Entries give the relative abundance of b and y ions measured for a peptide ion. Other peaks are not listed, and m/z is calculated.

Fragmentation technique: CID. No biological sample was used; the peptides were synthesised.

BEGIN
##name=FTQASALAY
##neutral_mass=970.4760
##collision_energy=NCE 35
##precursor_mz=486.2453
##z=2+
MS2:
182.081;71 y(1)
249.123;2 b(2)
253.118;30 y(2)
366.202;21 y(3)
377.182;4 b(3)
437.239;36 y(4)
448.219;8 b(4)
524.271;13 y(5)
535.251;29 b(5)
595.309;4 y(6)
606.288;26 b(6)
719.372;41 b(7)
723.367;2 y(7)
790.409;100 b(8)
END

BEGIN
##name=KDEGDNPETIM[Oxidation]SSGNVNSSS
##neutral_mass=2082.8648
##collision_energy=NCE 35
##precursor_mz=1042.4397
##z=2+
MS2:
373.172;1 b(3)
394.157;3 y(4)
430.193;4 b(4)
493.225;3 y(5)
545.220;11 b(5)
550.249;1 b(10)²⁺
607.268;4 y(6)
659.263;26 b(6)
664.290;8 y(7)
667.282;1 b(12)²⁺
739.309;2 b(14)²⁺
751.322;8 y(8)
756.316;4 b(7)
796.331;4 b(15)²⁺
838.354;23 y(9)
845.865;11 b(16)²⁺
885.358;40 b(8)
902.886;13 b(17)²⁺
946.402;27 b(18)²⁺
985.389;70 y(10)
986.406;41 b(9)
989.918;39 b(19)²⁺
1098.473;18 y(11)
1099.490;100 b(10)
1199.521;20 y(12)
1246.526;35 b(11)
1328.563;2 y(13)
1333.558;12 b(12)
1420.590;15 b(13)
1425.616;43 y(14)
1477.611;5 b(14)
1539.659;9 y(15)
1591.654;8 b(15)
1654.686;1 y(16)
1690.722;18 b(16)
1711.708;2 y(17)
1804.765;1 b(17)
1840.750;1 y(18)
1891.797;1 b(18)
1955.777;1 y(19)
END

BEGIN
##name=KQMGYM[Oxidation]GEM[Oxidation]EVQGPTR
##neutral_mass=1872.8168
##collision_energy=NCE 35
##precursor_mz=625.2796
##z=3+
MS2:
175.119;1 y(1)
187.113;1 y(3)²⁺
223.115;1 b(4)²⁺
257.161;4 b(2)
276.167;2 y(2)
279.653;3 y(5)²⁺
304.647;1 b(5)²⁺
329.188;4 y(6)²⁺
373.219;27 y(3)
378.164;4 b(6)²⁺
388.201;5 b(3)
406.675;2 b(7)²⁺
430.241;83 y(4)
445.223;5 b(4)
467.227;16 y(8)²⁺
471.196;10 b(8)²⁺
531.748;8 y(9)²⁺
544.714;19 b(9)²⁺
558.299;100 y(5)
560.259;13 y(10)²⁺
608.286;53 b(5)
609.235;54 b(10)²⁺
633.776;6 y(11)²⁺
657.368;26 y(6)
658.770;56 b(11)²⁺
715.308;5 y(12)²⁺
722.799;82 b(12)²⁺
743.819;8 y(13)²⁺
751.310;24 b(13)²⁺
755.321;14 b(6)
786.410;17 y(7)
799.836;2 b(14)²⁺
809.339;15 y(14)²⁺
812.343;4 b(7)
850.360;12 b(15)²⁺
873.368;6 y(15)²⁺
933.446;15 y(8)
941.386;13 b(8)
1062.488;1 y(9)
1088.421;2 b(9)
1119.510;3 y(10)
1217.464;3 b(10)
1266.545;1 y(11)
1316.532;8 b(11)
1444.591;1 b(12)
1501.612;1 b(13)
END